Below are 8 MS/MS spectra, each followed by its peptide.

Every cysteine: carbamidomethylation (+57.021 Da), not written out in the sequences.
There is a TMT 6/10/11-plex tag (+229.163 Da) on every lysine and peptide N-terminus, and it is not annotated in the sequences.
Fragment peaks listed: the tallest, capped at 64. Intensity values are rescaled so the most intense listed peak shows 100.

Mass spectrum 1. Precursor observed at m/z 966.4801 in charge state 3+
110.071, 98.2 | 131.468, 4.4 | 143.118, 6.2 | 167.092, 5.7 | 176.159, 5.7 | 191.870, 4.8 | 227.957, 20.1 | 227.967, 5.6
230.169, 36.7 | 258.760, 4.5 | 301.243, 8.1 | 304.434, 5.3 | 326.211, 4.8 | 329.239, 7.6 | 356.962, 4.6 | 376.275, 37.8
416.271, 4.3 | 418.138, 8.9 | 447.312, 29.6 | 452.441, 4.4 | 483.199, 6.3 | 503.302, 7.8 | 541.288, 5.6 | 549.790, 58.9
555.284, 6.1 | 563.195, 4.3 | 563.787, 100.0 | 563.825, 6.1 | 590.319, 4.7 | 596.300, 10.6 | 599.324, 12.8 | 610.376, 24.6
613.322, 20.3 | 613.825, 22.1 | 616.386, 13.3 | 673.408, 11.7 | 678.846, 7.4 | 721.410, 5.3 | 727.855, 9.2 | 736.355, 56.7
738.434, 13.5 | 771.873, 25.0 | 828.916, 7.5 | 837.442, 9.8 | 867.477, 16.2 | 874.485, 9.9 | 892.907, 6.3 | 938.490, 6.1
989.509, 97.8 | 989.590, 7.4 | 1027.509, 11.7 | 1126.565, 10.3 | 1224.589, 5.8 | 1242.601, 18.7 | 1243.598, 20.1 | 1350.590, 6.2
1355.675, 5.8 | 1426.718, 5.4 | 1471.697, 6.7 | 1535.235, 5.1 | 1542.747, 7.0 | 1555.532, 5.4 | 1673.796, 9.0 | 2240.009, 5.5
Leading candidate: VSSLGSGGDHVMDAISQCEQYAK (prob. 0.99)
Residues the ladder does not order: S6-G8, S16-Q17
What each peak is: {"b10++": 563.787, "imm(H)": 110.071, "b9": 989.509, "b13++": 736.355, "y1": 376.275, "cleaved tag": 230.169, "y2": 447.312, "b14++": 771.873, "y3": 610.376, "b11++ M+1": 613.825, "b11++": 613.322, "y8 M+1": 1243.598, "y8": 1242.601, "y5": 867.477, "y4": 738.434, "b4": 616.386, "b5": 673.408, "y6": 1027.509, "b10": 1126.565, "b8": 874.485, "int(QCE)": 418.138, "a1": 301.243, "b3": 503.302, "b1": 329.239, "b12++": 678.846, "b14": 1542.747, "b13": 1471.697, "int(DHVM)": 483.199, "y9": 1355.675, "y8-H2O": 1224.589, "y10": 1426.718, "y4-NH3": 721.410, "b2": 416.271}

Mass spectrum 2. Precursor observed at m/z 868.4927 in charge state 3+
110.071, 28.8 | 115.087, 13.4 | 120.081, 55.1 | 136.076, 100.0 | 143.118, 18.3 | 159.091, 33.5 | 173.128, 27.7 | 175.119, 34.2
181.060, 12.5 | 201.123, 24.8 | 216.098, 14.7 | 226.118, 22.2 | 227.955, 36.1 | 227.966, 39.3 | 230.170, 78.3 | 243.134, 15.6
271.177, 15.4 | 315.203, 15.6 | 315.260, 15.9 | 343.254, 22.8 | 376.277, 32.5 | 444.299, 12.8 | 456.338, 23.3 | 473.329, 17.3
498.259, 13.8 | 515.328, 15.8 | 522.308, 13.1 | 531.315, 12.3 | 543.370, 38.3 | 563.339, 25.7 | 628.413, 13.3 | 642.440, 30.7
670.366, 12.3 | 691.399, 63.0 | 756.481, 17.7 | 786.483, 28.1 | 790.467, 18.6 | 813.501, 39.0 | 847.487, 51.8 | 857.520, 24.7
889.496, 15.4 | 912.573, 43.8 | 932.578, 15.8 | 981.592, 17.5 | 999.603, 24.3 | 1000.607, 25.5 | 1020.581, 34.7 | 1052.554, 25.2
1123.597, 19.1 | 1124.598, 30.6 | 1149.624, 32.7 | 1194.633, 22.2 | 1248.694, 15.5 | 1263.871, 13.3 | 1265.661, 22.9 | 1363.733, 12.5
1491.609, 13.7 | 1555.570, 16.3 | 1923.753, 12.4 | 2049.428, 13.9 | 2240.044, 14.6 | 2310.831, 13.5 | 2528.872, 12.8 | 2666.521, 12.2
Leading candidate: IISVNGVSLENVEYATAVQVLR (prob. 0.99)
Residues the ladder does not order: L9-N11, T16-V18, Q19-L21
What each peak is: {"imm(Y)": 136.076, "cleaved tag": 230.170, "b7": 912.573, "b6": 813.501, "b3": 543.370, "y9": 1020.581, "y1": 175.119, "y10": 1149.624, "b4": 642.440, "y7": 786.483, "b8 M+1": 1000.607, "y8": 857.520, "b8": 999.603, "b2": 456.338, "b1": 343.254, "b5": 756.481, "b8-H2O": 981.592, "a1": 315.260, "y4": 515.328, "y11": 1248.694, "y2-NH3": 271.177}

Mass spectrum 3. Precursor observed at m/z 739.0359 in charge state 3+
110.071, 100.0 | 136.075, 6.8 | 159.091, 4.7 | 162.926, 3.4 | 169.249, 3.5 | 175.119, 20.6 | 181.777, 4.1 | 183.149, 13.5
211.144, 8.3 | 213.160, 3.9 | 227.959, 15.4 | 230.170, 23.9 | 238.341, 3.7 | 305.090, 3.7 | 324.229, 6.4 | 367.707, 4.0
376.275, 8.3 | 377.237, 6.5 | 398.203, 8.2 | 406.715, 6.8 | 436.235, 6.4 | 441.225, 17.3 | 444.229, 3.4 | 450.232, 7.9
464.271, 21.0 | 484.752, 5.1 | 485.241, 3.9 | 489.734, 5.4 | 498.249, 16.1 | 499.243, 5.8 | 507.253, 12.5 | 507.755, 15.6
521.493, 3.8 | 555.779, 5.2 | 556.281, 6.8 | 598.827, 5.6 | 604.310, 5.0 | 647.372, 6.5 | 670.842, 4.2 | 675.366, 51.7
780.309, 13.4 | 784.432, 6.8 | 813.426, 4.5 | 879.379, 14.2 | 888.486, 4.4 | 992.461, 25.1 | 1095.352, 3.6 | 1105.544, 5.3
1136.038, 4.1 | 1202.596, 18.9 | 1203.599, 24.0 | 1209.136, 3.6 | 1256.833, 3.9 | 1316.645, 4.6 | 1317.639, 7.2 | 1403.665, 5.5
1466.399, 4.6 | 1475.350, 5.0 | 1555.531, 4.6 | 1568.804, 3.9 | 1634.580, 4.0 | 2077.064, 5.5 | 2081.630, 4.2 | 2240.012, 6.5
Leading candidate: FSPNHSNPIIVSCGWDR (prob. 0.99)
Residues the ladder does not order: P3-N4, S12-D16
What each peak is: {"imm(H)": 110.071, "b4": 675.366, "y8": 992.461, "y10 M+1": 1203.599, "cleaved tag": 230.170, "b2": 464.271, "y1": 175.119, "y10": 1202.596, "b6-H2O++": 441.225, "b7-H2O++": 498.249, "b7++ M+1": 507.755, "y7": 879.379, "int(PI-CO)": 183.149, "y6": 780.309, "b7++": 507.253, "int(PI)": 211.144, "b5-NH3++": 398.203, "b6++": 450.232, "y11 M+1": 1317.639, "b5++": 406.715, "b8++ M+1": 556.281, "b1": 377.237, "a4": 647.372, "int(PII)": 324.229, "y12": 1403.665, "y9": 1105.544, "b8++": 555.779, "imm(W)": 159.091, "y11": 1316.645, "int(IV)": 213.160, "int(SCG)": 305.090}

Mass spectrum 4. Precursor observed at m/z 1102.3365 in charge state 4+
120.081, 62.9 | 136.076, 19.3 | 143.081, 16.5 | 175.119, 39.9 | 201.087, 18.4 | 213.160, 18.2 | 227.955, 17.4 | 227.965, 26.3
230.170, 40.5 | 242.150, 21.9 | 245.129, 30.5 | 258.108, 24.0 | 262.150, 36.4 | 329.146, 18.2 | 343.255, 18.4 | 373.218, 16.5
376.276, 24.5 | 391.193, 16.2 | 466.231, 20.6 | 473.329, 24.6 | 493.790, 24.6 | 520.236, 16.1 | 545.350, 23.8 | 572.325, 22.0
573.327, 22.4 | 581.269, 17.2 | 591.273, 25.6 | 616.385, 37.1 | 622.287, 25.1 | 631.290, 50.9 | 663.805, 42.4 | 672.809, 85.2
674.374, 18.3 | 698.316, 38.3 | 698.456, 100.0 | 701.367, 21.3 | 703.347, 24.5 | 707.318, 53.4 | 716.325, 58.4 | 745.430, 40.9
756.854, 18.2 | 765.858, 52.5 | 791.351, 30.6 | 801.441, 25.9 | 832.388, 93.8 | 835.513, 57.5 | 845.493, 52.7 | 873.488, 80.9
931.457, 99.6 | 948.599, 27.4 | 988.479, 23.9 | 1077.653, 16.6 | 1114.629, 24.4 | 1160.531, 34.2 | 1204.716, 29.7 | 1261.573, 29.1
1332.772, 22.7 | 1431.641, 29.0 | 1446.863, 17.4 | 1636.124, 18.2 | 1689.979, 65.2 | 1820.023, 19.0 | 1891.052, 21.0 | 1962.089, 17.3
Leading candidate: TQDEEVGDGTTSVIVLAGEMLAAAEPFLQQQIHPTVIIR (prob. 0.90)
Residues the ladder does not order: T1-E4, D8-G9, T11-E25, P26-L28, P34-I38
What each peak is: {"y6": 698.456, "b6": 931.457, "b5": 832.388, "y14": 1689.979, "imm(F)": 120.081, "y7": 835.513, "y14++": 845.493, "cleaved tag": 230.170, "y1": 175.119, "b9": 1160.531, "y10": 1204.716, "b10": 1261.573, "b12-H2O": 1431.641, "y8": 948.599, "b4": 703.347, "int(AGE)": 258.108, "b7": 988.479, "y11": 1332.772, "int(LAG)": 242.150, "int(VGDG)": 329.146}

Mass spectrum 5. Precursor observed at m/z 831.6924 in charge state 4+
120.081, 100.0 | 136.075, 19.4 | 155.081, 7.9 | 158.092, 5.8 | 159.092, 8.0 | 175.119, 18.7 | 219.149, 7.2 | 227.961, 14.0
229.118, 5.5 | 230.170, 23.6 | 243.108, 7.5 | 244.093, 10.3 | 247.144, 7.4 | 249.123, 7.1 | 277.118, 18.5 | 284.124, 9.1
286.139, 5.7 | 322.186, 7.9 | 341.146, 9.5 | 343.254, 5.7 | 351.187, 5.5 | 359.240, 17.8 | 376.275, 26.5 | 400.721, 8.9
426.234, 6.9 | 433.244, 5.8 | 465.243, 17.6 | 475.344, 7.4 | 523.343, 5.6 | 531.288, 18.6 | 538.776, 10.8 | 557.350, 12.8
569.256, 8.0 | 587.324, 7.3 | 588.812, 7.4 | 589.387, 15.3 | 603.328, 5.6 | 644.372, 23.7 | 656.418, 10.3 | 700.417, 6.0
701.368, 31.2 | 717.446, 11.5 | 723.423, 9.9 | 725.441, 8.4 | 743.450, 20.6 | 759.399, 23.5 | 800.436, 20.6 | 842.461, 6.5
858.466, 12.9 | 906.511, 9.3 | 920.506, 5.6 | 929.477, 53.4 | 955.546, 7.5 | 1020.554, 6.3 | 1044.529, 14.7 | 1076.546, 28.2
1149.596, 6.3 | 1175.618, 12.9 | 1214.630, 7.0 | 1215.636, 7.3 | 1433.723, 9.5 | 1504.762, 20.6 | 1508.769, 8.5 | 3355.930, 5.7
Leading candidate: LVDVSYGGENGFNQAIELAAESLQNVK (prob. 0.90)
Residues the ladder does not order: V2-D3, N10-L23
What each peak is: {"imm(F)": 120.081, "y1": 376.275, "cleaved tag": 230.170, "b5": 743.450, "imm(Y)": 136.075, "y3": 589.387, "b3": 557.350, "y4": 717.446, "b4": 656.418, "int(GGE)": 244.093, "b6": 906.511, "b5-H2O": 725.441, "y2": 475.344, "b9": 1149.596, "b8": 1020.554, "y4-NH3": 700.417, "b1": 343.254, "y15-NH3++": 920.506}

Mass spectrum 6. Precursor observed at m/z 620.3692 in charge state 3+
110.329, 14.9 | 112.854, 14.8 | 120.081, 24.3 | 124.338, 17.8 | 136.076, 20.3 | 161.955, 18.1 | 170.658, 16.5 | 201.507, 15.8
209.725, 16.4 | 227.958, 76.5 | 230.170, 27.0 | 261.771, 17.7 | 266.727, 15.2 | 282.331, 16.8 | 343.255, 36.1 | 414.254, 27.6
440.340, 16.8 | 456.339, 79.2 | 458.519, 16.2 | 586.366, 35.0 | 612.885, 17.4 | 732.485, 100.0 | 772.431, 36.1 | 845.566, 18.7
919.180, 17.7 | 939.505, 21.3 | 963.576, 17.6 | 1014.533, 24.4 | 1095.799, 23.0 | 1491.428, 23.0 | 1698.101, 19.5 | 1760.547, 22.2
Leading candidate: ILYLINQGEQLVAR (prob. 0.90)
Residues the ladder does not order: Y3-L4, N6-Q7, G8-E9, Q10-R14
What each peak is: {"b4": 732.485, "b2": 456.339, "b1": 343.255, "y7": 772.431, "y5": 586.366, "cleaved tag": 230.170, "y9": 1014.533, "imm(Y)": 136.076, "b5": 845.566}

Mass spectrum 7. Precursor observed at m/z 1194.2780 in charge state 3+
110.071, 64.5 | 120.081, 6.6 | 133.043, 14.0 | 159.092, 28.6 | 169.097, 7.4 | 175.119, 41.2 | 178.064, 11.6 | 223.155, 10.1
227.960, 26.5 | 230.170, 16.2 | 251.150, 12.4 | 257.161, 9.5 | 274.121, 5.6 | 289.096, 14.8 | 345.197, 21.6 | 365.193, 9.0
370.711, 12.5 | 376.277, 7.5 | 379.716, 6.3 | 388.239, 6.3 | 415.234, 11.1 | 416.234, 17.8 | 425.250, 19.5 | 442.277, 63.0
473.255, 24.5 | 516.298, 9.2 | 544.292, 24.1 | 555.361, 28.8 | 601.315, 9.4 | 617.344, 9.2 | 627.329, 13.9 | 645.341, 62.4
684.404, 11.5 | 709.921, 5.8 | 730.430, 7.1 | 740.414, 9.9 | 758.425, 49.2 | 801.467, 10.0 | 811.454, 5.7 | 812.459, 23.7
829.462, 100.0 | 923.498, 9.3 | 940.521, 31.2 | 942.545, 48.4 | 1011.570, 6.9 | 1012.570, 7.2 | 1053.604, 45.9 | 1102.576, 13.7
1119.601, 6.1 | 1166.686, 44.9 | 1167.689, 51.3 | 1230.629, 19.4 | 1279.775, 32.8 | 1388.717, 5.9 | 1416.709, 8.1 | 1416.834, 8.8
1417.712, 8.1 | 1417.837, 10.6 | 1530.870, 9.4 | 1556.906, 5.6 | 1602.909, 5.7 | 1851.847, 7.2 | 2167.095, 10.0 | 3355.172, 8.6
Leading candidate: DAGATLAICQWGFDDEANHLLLQQELPAVR (prob. 0.99)
Residues the ladder does not order: G12-D14, D15-E16, P27-V29
What each peak is: {"b7": 829.462, "imm(H)": 110.071, "y4": 442.277, "b5": 645.341, "y10 M+1": 1167.689, "b6": 758.425, "b8": 942.545, "y9": 1053.604, "y10": 1166.686, "y1": 175.119, "y11": 1279.775, "y8": 940.521, "y5": 555.361, "imm(W)": 159.092, "b3": 473.255, "b4": 544.292, "y7": 812.459, "b1": 345.197, "y4-NH3": 425.250, "b10": 1230.629, "b2": 416.234, "cleaved tag": 230.170, "int(CQ)": 289.096, "imm(C(cam))": 133.043, "b5-H2O": 627.329, "b9": 1102.576, "int(HL)": 251.150, "y6": 684.404, "y12 M+1": 1417.837, "int(HL-CO)": 223.155, "y14++": 801.467, "b6-H2O": 740.414, "y2-NH3": 257.161, "y13": 1530.870, "y16++": 923.498, "a5": 617.344, "a4": 516.298, "int(NHL)": 365.193, "y12": 1416.834, "b11 M+1": 1417.712, "b11": 1416.709, "int(PA)": 169.097, "a6": 730.430, "imm(F)": 120.081, "a2": 388.239, "a11": 1388.717, "b7-H2O": 811.454, "int(IC)": 274.121}

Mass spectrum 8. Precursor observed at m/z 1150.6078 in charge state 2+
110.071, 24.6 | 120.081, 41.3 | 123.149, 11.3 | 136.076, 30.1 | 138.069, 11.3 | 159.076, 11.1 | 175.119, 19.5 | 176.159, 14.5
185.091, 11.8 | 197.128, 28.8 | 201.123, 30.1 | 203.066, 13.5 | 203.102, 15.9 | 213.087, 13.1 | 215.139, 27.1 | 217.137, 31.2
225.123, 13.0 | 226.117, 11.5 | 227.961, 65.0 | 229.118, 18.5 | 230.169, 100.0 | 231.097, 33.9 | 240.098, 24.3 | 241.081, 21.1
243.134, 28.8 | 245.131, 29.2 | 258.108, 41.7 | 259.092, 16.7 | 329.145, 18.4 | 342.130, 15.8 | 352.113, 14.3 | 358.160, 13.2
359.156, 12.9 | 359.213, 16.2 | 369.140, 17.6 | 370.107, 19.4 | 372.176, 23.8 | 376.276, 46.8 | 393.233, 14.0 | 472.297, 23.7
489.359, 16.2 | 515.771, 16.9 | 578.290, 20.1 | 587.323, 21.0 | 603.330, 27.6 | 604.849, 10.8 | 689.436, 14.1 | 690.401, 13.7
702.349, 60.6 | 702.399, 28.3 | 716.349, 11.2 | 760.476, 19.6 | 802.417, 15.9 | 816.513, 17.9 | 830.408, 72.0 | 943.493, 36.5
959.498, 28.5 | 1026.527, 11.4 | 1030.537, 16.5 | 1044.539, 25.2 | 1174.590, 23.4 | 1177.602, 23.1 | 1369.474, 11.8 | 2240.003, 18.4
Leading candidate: SATNVEQAFMTMAAEIK (prob. 0.99)
Residues the ladder does not order: S1-N4, E6-Q7, M10-M12, A14-E15
What each peak is: {"cleaved tag": 230.169, "y1": 376.276, "imm(F)": 120.081, "b7": 959.498, "b5": 702.399, "b4": 603.330, "b9": 1177.602, "y5": 760.476, "b8": 1030.537, "y2": 489.359, "y4": 689.436}

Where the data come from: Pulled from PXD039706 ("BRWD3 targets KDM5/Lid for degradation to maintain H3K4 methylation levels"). Species: Drosophila melanogaster. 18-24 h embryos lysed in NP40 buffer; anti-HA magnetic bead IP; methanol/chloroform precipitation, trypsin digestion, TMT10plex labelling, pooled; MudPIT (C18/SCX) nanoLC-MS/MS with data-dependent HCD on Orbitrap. The proteins were cleaved with trypsin. The fragmentation method was HCD, and the measurements were made on Orbitrap Fusion.